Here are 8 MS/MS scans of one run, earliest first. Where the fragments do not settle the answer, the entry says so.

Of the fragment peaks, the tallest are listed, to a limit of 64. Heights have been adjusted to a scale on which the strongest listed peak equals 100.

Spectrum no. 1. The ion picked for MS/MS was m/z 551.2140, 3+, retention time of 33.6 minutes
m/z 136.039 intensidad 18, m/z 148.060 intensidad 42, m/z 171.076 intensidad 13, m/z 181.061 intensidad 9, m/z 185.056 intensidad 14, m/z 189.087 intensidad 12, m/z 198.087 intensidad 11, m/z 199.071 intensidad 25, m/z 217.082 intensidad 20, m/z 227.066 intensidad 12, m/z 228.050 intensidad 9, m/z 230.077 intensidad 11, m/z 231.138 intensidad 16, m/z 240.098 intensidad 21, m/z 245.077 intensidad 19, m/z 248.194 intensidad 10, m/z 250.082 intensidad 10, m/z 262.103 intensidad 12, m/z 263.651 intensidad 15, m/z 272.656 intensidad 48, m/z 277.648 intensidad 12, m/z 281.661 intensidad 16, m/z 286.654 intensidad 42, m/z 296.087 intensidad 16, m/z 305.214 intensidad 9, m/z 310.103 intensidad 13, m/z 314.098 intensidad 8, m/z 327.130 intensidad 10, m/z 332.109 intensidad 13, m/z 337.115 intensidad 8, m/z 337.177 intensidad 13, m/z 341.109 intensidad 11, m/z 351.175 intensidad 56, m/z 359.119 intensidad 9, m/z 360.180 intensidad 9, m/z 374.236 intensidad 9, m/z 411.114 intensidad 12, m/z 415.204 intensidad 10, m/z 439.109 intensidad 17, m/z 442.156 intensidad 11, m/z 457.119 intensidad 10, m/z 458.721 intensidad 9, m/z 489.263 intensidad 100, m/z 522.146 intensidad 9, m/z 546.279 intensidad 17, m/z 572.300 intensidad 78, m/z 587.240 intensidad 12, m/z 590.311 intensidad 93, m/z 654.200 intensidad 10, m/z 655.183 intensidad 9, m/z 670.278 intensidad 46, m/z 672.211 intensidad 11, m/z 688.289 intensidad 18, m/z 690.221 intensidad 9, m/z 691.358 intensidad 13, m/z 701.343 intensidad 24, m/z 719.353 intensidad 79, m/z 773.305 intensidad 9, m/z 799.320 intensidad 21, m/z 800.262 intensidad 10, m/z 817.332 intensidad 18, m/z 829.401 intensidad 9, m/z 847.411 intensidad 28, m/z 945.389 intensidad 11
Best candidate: [TMTpro]-S[Phospho]DTEQSEDNNE
Est. probability: 95%
Alternative assignments: none found
Species: Homo sapiens
Precursor neutral mass: 1650.620 Da
Assigned peaks: y1 at 148.060, y2-NH3 at 245.077, y2 at 262.103, intact tag at 305.214, internal-SED-H2O at 314.098, internal-SED at 332.109, y3-NH3 at 359.119, b2-H3PO4 at 489.263, b2 at 587.240, b3-H3PO4 at 590.311, b3-H2O at 670.278, b3 at 688.289, y6-NH3 at 690.221, b4-H3PO4 at 719.353, b4-H2O at 799.320, b4 at 817.332, b5-H3PO4 at 847.411, b5 at 945.389

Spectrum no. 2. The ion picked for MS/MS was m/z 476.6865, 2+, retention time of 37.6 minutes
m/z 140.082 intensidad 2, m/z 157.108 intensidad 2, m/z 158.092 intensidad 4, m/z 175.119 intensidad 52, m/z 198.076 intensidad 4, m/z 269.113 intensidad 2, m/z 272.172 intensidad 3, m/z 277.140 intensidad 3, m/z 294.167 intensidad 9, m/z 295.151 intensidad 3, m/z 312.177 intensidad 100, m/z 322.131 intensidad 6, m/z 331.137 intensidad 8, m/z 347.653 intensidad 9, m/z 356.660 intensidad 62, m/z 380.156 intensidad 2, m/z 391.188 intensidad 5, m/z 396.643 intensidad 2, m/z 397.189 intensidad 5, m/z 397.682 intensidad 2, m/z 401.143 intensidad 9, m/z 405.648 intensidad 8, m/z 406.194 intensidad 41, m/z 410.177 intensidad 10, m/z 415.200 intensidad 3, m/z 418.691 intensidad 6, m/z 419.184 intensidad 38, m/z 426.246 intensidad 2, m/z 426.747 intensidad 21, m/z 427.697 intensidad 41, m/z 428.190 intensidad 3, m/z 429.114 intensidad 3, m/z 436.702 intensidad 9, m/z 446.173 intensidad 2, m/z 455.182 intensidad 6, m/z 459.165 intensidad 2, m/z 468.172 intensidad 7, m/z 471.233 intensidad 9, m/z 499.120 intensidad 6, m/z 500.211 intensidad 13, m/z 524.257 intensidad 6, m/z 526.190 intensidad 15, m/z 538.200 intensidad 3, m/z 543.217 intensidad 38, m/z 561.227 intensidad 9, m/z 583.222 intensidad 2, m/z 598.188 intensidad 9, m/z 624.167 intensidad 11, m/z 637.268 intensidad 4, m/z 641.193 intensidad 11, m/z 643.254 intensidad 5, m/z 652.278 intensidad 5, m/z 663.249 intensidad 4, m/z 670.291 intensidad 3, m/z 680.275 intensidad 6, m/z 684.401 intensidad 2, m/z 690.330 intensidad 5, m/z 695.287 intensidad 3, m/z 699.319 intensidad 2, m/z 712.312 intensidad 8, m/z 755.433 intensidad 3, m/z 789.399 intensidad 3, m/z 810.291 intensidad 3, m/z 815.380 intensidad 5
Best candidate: no reliable match
Precursor neutral mass: 951.358 Da

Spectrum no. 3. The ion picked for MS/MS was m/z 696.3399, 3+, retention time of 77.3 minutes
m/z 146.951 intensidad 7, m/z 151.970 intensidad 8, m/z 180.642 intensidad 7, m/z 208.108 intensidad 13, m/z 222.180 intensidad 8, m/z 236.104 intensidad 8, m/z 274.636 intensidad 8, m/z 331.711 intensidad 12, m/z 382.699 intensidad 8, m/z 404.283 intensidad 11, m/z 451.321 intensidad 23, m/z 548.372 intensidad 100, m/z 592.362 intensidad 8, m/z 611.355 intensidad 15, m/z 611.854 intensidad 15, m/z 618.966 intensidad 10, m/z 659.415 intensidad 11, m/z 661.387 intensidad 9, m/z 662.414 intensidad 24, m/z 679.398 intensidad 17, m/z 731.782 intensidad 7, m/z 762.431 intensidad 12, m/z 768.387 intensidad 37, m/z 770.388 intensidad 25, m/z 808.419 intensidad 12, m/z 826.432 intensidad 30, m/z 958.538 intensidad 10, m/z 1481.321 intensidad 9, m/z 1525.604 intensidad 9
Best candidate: [TMTpro]-VTSSM[Oxidation]SS[Phospho]PSM[Oxidation]QPK[TMTpro]
Est. probability: 80%
Alternative assignments: [TMTpro]-VTSSM[Oxidation]SSPS[Phospho]M[Oxidation]QPK[TMTpro] - 10%; [TMTpro]-VTSSM[Oxidation]S[Phospho]SPSM[Oxidation]QPK[TMTpro] - 5%
Species: Homo sapiens
Precursor neutral mass: 2085.998 Da
Assigned peaks (top candidate): b1 at 404.283, y1 at 451.321, y2 at 548.372, b3 at 592.362, b4-H2O at 661.387, b4 at 679.398, b5-CH4SO at 762.431, b5-H2O at 808.419, b5 at 826.432

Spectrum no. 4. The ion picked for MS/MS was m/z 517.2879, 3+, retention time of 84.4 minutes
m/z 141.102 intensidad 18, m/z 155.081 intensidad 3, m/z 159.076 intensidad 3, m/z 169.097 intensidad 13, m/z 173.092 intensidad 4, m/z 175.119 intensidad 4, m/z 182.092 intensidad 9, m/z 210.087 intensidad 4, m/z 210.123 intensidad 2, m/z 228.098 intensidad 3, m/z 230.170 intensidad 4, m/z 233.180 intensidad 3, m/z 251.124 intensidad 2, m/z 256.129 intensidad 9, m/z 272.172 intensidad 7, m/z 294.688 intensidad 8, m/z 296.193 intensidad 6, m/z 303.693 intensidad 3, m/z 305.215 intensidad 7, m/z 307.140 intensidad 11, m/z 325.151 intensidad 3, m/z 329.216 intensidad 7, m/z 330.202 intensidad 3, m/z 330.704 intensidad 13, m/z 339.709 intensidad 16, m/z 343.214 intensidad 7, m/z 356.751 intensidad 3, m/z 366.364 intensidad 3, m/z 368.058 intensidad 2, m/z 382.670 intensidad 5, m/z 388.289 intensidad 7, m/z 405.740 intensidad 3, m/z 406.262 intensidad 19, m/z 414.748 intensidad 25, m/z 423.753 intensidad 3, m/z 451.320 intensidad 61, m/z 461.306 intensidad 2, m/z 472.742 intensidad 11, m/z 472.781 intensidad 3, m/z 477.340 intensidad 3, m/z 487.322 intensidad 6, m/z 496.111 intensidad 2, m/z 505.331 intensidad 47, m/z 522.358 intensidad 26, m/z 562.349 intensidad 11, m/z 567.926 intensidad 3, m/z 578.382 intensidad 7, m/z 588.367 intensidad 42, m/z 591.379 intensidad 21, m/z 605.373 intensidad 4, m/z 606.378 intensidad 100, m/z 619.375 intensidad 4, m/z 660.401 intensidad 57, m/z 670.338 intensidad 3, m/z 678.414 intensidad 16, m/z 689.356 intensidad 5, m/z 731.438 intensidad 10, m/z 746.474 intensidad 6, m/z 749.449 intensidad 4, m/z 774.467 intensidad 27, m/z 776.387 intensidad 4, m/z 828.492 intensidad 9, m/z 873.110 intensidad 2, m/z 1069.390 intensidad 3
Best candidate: [TMTpro]-TVTPASS[Phospho]AK[TMTpro]
Est. probability: 99%
Alternative assignments: none found
Species: Homo sapiens
Precursor neutral mass: 1548.842 Da
Assigned peaks: internal-PA-CO at 141.102, internal-AS at 159.076, internal-PA at 169.097, internal-PAS at 256.129, y3-H3PO4(2+) at 296.193, intact tag at 305.215, y4-H3PO4(2+) at 339.709, b1 at 406.262, y6-H3PO4(2+) at 423.753, y1 at 451.320, y6(2+) at 472.742, a2 at 477.340, b2-H2O at 487.322, b2 at 505.331, y2 at 522.358, a3 at 578.382, b3-H2O at 588.367, y3-H3PO4 at 591.379, b3 at 606.378, y4-H3PO4 at 678.414, y3 at 689.356, a5 at 746.474, y5-H3PO4 at 749.449, b5 at 774.467, y4 at 776.387

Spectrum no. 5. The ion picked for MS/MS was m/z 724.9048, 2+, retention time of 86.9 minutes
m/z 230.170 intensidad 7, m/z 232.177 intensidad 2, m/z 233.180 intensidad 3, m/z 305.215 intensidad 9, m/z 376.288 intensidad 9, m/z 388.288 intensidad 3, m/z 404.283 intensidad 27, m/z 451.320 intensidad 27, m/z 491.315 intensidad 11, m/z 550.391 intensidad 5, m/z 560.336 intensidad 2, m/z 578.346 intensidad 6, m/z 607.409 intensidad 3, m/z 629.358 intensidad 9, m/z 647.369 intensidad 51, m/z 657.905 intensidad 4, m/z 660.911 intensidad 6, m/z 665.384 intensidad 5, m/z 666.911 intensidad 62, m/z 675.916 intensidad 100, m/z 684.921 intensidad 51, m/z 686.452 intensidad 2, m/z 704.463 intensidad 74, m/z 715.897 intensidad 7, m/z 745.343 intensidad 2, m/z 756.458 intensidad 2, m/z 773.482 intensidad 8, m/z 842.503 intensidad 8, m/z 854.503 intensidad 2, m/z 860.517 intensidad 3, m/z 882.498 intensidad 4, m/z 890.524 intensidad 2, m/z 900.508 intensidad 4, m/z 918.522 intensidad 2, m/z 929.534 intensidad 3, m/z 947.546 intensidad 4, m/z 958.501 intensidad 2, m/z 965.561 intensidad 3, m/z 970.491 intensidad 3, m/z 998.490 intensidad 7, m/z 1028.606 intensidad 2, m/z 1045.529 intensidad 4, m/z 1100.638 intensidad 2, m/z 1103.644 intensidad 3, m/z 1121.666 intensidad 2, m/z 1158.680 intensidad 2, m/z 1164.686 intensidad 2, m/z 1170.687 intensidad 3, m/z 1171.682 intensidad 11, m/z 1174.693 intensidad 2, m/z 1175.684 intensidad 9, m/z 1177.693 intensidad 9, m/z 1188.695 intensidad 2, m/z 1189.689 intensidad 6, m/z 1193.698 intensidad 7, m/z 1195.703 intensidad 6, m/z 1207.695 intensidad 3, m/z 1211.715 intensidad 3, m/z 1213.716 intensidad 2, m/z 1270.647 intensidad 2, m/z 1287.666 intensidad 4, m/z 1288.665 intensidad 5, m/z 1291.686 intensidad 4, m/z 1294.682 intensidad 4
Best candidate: [TMTpro]-VSSS[Phospho]PGVK[TMTpro]
Est. probability: 99%
Alternative assignments: none found
Species: Homo sapiens
Precursor neutral mass: 1447.795 Da
Assigned peaks: intact tag at 305.215, a1 at 376.288, b1 at 404.283, y1 at 451.320, b2 at 491.315, y2 at 550.391, b3-H2O at 560.336, b3 at 578.346, y3 at 607.409, b4-H3PO4 at 647.369, p-H3PO4(2+) at 675.916, y4-H2O at 686.452, y4 at 704.463, p-H2O(2+) at 715.897, b4 at 745.343, y5-H3PO4 at 773.482, y6-H3PO4 at 860.517, b7-H3PO4 at 900.508, y7-H3PO4 at 947.546, y6 at 958.501, a7 at 970.491, b7 at 998.490, y7 at 1045.529

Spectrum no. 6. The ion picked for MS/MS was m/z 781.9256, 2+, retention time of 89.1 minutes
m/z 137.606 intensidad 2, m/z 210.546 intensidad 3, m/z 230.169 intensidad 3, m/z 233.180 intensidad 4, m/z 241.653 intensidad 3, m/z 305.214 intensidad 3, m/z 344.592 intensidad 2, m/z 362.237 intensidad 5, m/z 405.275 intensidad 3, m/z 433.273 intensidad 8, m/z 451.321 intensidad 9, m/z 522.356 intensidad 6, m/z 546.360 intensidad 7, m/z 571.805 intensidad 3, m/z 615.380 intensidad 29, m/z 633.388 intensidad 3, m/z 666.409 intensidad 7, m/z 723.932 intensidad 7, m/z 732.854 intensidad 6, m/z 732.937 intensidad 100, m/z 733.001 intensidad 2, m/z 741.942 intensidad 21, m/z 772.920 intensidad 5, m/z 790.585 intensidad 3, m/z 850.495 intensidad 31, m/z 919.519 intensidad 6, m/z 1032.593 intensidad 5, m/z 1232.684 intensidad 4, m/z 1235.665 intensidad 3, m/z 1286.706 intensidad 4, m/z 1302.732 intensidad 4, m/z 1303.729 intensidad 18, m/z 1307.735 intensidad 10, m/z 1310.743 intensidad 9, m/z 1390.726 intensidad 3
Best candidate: [TMTpro]-GALS[Phospho]PSGSAK[TMTpro]
Est. probability: 95%
Alternative assignments: none found
Species: Homo sapiens
Precursor neutral mass: 1561.837 Da
Assigned peaks: intact tag at 305.214, b1 at 362.237, a2 at 405.275, b2 at 433.273, y1 at 451.321, y2 at 522.356, b3 at 546.360, b4-H3PO4 at 615.380, y4 at 666.409, p-H3PO4(2+) at 732.937, p-H2O(2+) at 772.920, y6 at 850.495, y7-H3PO4 at 919.519, y8-H3PO4 at 1032.593

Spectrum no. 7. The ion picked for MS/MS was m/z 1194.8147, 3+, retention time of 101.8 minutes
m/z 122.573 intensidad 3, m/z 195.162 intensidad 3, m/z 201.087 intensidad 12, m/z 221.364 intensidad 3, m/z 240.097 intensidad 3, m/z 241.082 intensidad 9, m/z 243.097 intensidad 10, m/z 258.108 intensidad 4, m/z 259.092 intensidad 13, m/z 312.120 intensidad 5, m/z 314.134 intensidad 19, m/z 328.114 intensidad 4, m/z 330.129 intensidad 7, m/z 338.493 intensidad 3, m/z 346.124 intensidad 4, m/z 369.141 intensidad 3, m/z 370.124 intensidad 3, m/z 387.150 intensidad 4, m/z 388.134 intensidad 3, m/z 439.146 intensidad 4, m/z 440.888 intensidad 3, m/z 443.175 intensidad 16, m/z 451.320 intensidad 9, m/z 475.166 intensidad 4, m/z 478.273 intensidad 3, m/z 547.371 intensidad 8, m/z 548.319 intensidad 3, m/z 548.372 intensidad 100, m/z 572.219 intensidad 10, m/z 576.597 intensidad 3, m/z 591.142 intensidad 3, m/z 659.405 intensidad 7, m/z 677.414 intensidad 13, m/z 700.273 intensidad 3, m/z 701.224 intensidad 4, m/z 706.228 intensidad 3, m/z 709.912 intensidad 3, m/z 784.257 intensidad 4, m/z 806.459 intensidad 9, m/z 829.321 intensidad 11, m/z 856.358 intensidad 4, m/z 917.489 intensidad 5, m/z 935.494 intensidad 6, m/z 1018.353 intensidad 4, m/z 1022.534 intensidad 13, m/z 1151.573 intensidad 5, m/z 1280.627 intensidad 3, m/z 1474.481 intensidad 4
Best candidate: [Acetyl]-AEAEEQETGSLEESTDES[Phospho]EEEESEEEPK[TMTpro]
Est. probability: 30%
Alternative assignments: [Acetyl]-AEAEEQETGS[Phospho]LEESTDESEEEESEEEPK[TMTpro] - 25%; [Acetyl]-AEAEEQETGSLEES[Phospho]TDESEEEESEEEPK[TMTpro] - 25%; [Acetyl]-AEAEEQETGSLEEST[Phospho]DESEEEESEEEPK[TMTpro] - 10%
Species: Homo sapiens
Precursor neutral mass: 3581.422 Da
Assigned peaks (top candidate): internal-EA at 201.087, internal-EQ-H2O at 240.097, internal-EE-H2O at 241.082, b2 at 243.097, internal-EQ at 258.108, internal-EE at 259.092, internal-EAE-H2O at 312.120, b3 at 314.134, internal-EES-H2O at 328.114, internal-EAE at 330.129, internal-EES at 346.124, internal-EEQ-H2O at 369.141, internal-EEE-H2O at 370.124, internal-EEQ at 387.150, internal-EEE at 388.134, b4 at 443.175, y1 at 451.320, internal-EEES at 475.166, y2 at 548.372, b5 at 572.219, y3-H2O at 659.405, y3 at 677.414, b6 at 700.273, y4 at 806.459, b7 at 829.321, y5-H2O at 917.489, y5 at 935.494, y6 at 1022.534, y7 at 1151.573, y8 at 1280.627

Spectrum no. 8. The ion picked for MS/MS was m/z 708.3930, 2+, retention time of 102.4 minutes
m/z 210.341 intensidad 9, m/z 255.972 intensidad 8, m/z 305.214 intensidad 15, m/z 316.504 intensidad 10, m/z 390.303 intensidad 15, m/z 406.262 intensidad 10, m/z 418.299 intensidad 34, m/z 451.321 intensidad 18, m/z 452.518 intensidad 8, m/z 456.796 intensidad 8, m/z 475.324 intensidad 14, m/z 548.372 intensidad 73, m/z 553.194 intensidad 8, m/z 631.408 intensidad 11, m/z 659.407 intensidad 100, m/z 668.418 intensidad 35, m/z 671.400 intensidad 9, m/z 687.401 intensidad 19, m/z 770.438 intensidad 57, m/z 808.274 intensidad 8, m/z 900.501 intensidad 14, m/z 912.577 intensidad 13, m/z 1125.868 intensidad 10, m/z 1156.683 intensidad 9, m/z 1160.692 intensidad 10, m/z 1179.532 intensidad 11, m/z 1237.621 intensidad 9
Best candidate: [TMTpro]-LGPDT[Phospho]PK[TMTpro]
Est. probability: 99%
Alternative assignments: none found
Species: Homo sapiens
Precursor neutral mass: 1414.771 Da
Assigned peaks: intact tag at 305.214, a1 at 390.303, b1 at 418.299, y1 at 451.321, b2 at 475.324, y2 at 548.372, y3-H3PO4 at 631.408, p-H3PO4(2+) at 659.407, b4 at 687.401, b5-H3PO4 at 770.438

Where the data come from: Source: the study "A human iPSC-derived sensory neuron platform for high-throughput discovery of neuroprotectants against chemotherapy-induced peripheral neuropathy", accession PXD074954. Sampled organism(s): Homo sapiens. Experimental condition: run type: fraction series; extract: Fe-NTA phosphopeptide enrichment; fraction: 1. Proteins were proteolysed with trypsin. The instrument was Orbitrap Ascend, and the fragmentation method was HCD.